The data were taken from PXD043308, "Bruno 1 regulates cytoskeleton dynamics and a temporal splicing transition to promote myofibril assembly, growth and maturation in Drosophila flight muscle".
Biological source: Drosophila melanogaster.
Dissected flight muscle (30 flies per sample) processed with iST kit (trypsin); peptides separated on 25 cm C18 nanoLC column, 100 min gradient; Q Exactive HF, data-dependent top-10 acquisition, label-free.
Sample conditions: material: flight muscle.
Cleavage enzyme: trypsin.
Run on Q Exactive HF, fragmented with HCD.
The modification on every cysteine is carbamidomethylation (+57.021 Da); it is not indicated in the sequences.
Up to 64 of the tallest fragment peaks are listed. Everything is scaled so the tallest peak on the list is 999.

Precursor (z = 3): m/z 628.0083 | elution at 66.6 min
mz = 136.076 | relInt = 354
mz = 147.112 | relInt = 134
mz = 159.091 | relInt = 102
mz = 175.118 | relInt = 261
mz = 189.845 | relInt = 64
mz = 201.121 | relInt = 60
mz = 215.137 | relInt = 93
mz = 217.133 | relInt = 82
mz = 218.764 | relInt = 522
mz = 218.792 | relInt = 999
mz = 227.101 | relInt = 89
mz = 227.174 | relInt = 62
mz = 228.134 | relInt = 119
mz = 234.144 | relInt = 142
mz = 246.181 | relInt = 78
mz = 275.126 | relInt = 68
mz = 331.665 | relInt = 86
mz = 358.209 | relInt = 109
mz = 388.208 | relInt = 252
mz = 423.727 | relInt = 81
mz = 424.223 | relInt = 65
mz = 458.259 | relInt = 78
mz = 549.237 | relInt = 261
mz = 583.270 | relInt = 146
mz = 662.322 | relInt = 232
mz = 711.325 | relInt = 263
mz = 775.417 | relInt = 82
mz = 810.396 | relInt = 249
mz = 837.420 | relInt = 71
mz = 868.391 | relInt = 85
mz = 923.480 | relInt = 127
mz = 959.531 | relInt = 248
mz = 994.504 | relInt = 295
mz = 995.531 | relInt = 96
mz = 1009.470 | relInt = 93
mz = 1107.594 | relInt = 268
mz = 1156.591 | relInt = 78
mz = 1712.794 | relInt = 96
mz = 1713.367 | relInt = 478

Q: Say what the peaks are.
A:
136.076,imm(Y)
147.112,y1
227.101,int. PE
227.174,int. LL
228.134,int. VQ
234.144,y2
331.665,b6++
388.208,b7++
549.237,int. PEGQH
583.270,y5
662.322,b6
711.325,y6
810.396,y7
923.480,y8
959.531,b9
1107.594,y10

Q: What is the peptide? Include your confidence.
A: LPEGQHLLALVQDAYSK [99%]

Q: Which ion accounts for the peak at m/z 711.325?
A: The ion at m/z 711.325 is y6, corresponding to the last 6 residues (QDAYSK), charge 1+.

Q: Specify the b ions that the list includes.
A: b6, b7 and b9.

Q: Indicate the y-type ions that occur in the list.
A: y1, y2, y5, y6, y7, y8 and y10.

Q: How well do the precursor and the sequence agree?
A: A theoretical m/z of 628.0071 puts the error at +1.8 ppm.